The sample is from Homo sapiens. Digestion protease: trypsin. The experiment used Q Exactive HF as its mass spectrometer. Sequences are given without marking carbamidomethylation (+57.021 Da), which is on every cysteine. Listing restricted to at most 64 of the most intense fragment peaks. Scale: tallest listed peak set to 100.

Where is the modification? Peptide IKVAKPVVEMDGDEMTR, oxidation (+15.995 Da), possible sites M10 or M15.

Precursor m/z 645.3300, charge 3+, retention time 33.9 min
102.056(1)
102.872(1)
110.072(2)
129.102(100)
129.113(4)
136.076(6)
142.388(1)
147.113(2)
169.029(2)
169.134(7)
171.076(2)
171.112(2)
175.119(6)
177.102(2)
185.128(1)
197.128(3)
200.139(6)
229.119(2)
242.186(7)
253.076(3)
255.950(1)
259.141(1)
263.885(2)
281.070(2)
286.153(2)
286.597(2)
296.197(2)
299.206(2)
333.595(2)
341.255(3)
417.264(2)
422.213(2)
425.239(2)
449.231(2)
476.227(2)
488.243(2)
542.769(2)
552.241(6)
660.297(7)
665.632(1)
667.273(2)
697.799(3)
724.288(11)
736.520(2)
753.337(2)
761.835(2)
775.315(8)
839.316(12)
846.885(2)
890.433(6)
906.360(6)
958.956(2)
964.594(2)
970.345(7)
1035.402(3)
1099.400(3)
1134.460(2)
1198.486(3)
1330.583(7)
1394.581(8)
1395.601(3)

M15 accounts for y4 at 552.241, y6 at 724.288 and y7 at 839.316, which M10 cannot do. Site: M15. Peptide: IKVAKPVVEMDGDEM(+15.99)TR.

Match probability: 99%
Peak assignments:
839.316 → y7
724.288 → y6
1394.581 → y12
775.315 → y7-CH4SO
1330.583 → y12-CH4SO
660.297 → y6-CH4SO
242.186 → b2
970.345 → y8
175.119 → y1
552.241 → y4
906.360 → y8-CH4SO
129.113 → imm(R)
1099.400 → y9
341.255 → b3
1035.402 → y9-CH4SO
697.799 → y12²⁺
1198.486 → y10
488.243 → y4-CH4SO
753.337 → y13-NH3²⁺
299.206 → int(KVA)
846.885 → y15²⁺
296.197 → int(PVV)
425.239 → int(PVVE)
761.835 → y13²⁺
736.520 → b7
667.273 → y5
102.056 → imm(E)
259.141 → y2-NH3